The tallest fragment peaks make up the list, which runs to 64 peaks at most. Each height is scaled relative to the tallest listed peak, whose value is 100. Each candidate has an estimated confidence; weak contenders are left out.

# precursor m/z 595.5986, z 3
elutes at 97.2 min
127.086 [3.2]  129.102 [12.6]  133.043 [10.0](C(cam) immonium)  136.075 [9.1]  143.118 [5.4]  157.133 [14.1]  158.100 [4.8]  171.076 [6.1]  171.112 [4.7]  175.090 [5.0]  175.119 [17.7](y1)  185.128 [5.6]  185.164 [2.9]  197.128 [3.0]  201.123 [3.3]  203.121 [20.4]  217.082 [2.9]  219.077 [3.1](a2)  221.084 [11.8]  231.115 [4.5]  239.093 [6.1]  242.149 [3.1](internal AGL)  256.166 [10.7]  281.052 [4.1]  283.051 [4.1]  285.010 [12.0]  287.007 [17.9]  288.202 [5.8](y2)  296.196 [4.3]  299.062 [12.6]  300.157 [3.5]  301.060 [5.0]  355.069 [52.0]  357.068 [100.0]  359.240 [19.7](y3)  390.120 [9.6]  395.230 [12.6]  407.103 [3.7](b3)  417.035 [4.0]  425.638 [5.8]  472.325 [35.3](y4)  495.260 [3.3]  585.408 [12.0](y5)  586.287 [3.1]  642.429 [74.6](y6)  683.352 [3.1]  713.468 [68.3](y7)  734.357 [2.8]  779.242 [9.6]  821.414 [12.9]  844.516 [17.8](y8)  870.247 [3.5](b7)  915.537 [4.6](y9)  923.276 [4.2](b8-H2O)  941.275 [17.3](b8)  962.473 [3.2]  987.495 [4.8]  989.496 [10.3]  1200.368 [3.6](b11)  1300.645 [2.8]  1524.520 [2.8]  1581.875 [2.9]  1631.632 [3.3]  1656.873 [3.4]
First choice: MDC(cam)SSEC(cam)AMAGLLALR 0.99
Matched intensity: 40%
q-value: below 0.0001
Order not shown by the fragments: M1-C3, S4-C7

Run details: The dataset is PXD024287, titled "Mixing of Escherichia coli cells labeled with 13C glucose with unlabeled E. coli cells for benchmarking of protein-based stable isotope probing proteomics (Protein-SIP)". Species: Escherichia coli. Sample details: strain: K-12; material: cell pellet; medium: M9 minimal medium with glucose. Proteolysis: trypsin. Spectra were acquired by HCD fragmentation; the instrument was Q Exactive Plus.